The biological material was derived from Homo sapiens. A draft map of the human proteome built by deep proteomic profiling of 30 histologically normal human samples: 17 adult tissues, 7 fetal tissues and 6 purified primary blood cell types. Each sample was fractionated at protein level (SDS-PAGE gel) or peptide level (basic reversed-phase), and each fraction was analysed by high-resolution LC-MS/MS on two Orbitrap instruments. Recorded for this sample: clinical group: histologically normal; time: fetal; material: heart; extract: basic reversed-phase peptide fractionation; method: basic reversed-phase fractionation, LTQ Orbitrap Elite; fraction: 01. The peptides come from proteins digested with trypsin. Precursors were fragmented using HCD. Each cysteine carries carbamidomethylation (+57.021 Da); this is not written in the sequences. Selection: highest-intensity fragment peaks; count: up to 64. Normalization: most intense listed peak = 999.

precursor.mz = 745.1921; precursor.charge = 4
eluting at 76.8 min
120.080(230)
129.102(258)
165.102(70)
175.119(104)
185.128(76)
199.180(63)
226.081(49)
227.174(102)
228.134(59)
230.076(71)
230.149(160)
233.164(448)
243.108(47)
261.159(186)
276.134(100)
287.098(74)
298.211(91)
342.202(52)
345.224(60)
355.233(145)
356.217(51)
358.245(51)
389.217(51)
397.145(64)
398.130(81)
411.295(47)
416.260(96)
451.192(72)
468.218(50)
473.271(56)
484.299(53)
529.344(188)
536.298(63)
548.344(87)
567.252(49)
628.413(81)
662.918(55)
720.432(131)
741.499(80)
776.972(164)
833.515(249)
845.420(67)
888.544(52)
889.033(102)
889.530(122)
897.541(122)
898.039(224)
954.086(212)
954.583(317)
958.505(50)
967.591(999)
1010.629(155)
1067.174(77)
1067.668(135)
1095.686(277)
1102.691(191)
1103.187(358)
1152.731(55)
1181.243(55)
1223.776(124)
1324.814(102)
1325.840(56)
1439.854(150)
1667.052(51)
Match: IFQNN(+0.98)GVALLLQLLDTKKPELVLAAVR
Estimated probability: 85%
Other possibilities: IFQN(+0.98)NGVALLLQLLDTKKPELVLAAVR - 15%
Too few site-determining ions to place the modification firmly.
Modified residues: deamidation on N5
Calculated mass: 2976.7376 Da
Precursor error: +0.6 ppm
Matched intensity: 86%
Backbone bonds with an ion: 20 of 26
Organism: Homo sapiens
Fragment matches (best match):
120.080(230) [immonium F]
129.102(258) [n/a]
165.102(70) [n/a]
175.119(104) [y(1)+]
185.128(76) [int. AL]
199.180(63) [int. LL-CO]
226.081(49) [n/a]
227.174(102) [int. LL]
228.134(59) [int. GVA]
230.076(71) [int. NN(+0.98)]
230.149(160) [int. TK]
233.164(448) [a(2)+]
243.108(47) [int. QN]
261.159(186) [b(2)+]
276.134(100) [int. FQ]
287.098(74) [int. NN(+0.98)G]
298.211(91) [int. ALL]
342.202(52) [int. LLD]
345.224(60) [y(3)+]
355.233(145) [int. LLQ]
356.217(51) [n/a]
358.245(51) [int. TKK]
389.217(51) [b(3)+]
397.145(64) [n/a]
398.130(81) [n/a]
411.295(47) [int. ALLL]
416.260(96) [y(4)+]
451.192(72) [n/a]
468.218(50) [n/a]
473.271(56) [int. DTKK]
484.299(53) [y(9)++]
529.344(188) [y(5)+]
536.298(63) [n/a]
548.344(87) [y(10)++]
567.252(49) [n/a]
628.413(81) [y(6)+]
662.918(55) [y(12)++]
720.432(131) [y(13)++]
741.499(80) [y(7)+]
776.972(164) [y(14)++]
833.515(249) [y(15)++]
845.420(67) [b(8)+]
888.544(52) [y(16)-H2O++]
889.033(102) [y(16)-NH3++]
889.530(122) [y(16)-NH3++ M+1]
897.541(122) [y(16)++]
898.039(224) [y(16)++ M+1]
954.086(212) [y(17)++]
954.583(317) [y(17)++ M+1]
958.505(50) [b(9)+]
967.591(999) [y(9)+]
1010.629(155) [y(18)++]
1067.174(77) [y(19)++]
1067.668(135) [y(19)++ M+1]
1095.686(277) [y(10)+]
1102.691(191) [y(20)++]
1103.187(358) [y(20)++ M+1]
1152.731(55) [n/a]
1181.243(55) [n/a]
1223.776(124) [y(11)+]
1324.814(102) [n/a]
1325.840(56) [n/a]
1439.854(150) [y(13)+]
1667.052(51) [n/a]